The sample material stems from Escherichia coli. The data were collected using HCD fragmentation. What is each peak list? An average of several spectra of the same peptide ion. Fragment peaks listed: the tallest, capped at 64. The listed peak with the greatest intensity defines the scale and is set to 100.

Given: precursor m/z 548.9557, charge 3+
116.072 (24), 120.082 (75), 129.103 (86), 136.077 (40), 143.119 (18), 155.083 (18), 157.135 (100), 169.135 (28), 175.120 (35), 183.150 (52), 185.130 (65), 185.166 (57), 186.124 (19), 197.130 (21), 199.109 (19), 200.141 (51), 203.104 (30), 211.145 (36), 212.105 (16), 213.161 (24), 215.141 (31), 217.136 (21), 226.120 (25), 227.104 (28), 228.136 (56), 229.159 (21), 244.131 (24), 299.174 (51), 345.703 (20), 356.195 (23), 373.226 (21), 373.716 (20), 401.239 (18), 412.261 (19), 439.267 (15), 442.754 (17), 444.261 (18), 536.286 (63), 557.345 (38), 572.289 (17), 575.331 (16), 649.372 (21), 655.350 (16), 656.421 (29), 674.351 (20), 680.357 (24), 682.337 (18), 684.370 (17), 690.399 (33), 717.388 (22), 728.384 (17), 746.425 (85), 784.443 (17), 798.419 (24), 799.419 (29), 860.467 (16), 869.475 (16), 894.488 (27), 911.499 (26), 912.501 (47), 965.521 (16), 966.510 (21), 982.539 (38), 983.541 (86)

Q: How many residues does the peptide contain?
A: 15 residues long.

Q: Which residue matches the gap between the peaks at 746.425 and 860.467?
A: The separation is 114.042, consistent with asparagine (N) at residue mass 114.043.

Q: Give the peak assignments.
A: y1 at 175.120 | y3 at 373.226 | y4 at 536.286 | y5 at 649.372 | y6 at 746.425 | y6(2+) at 373.716 | y7 at 860.467 | b6 at 572.289 | y3-NH3 at 356.195 | imm(Y) at 136.077

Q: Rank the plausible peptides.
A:
#1 AGMNVVNVNPLYTPR [very high]

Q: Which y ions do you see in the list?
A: y1, y3, y4, y5, y6 and y7.